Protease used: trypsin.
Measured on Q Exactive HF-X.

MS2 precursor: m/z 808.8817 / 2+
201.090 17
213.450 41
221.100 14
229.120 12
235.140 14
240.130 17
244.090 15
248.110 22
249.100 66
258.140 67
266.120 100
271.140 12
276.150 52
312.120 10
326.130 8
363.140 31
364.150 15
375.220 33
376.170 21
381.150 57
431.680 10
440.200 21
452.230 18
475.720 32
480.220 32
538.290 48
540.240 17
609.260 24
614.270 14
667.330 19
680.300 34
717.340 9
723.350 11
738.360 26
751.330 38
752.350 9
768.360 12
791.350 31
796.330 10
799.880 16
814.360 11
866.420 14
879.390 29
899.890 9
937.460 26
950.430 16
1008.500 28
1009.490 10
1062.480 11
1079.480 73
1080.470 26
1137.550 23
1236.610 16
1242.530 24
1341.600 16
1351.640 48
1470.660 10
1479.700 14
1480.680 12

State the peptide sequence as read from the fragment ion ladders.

The precursor sits at m/z 808.8817 with charge 2+, so the neutral mass is 1615.749 Da.

y series, read from the C-terminus, beginning at water plus a proton (19.018):
y2 276.150: +257.132 = possibly A + W, or E + K, or R + T (order not shown)
y3 375.220: +99.070 = V
y4 538.290: +163.070 = Y
y5 667.330: +129.040 = E
y6 738.360: +71.030 = A
y7 866.420: +128.060 = Q
y8 937.460: +71.040 = A
y9 1008.500: +71.040 = A
y10 1137.550: +129.050 = E
y11 1236.610: +99.060 = V
y12 1351.640: +115.030 = D
y13 1479.700: +128.060 = Q
Remaining mass between the last y ion and MH+: 137.06 = H

Take a proton (1.007) as the start and read the b series from the N-terminus:
b2 266.120: +265.113 = possibly H + Q (order not shown)
b3 381.150: +115.030 = D
b4 480.220: +99.070 = V
b5 609.260: +129.040 = E
b6 680.300: +71.040 = A
b7 751.330: +71.030 = A
b8 879.390: +128.060 = Q
b9 950.430: +71.040 = A
b10 1079.480: +129.050 = E
b11 1242.530: +163.050 = Y
b12 1341.600: +99.070 = V
b13 1470.660: +129.060 = E
MH+ minus water minus the last b ion: 128.09 = K

Matched peptide: HQDVEAAQAEYVEK. Calculated mass: 1615.748 Da.

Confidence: confident
Fragment ions: b2 = 266.120 | b10 = 1079.480 | y2-H2O = 258.140 | b2-NH3 = 249.100 | b3 = 381.150 | y2 = 276.150 | y12 = 1351.640 | y4 = 538.290 | b7 = 751.330 | b6 = 680.300 | y3 = 375.220 | b4 = 480.220 | b9++ = 475.720 | b3-H2O = 363.140 | b8 = 879.390 | y9 = 1008.500 | y6 = 738.360 | y8 = 937.460 | b11 = 1242.530 | b5 = 609.260 | y10 = 1137.550 | b2-H2O = 248.110 | b7++ = 376.170 | b8++ = 440.200 | y5 = 667.330 | b10++ = 540.240 | b12 = 1341.600 | parent-H2O++ = 799.880 | y11 = 1236.610 | b9 = 950.430 | int. AEY = 364.150 | int. QD = 244.090 | y7 = 866.420 | y13 = 1479.700 | int. AAQ = 271.140 | int. VE = 229.120 | b8-NH3++ = 431.680 | b13 = 1470.660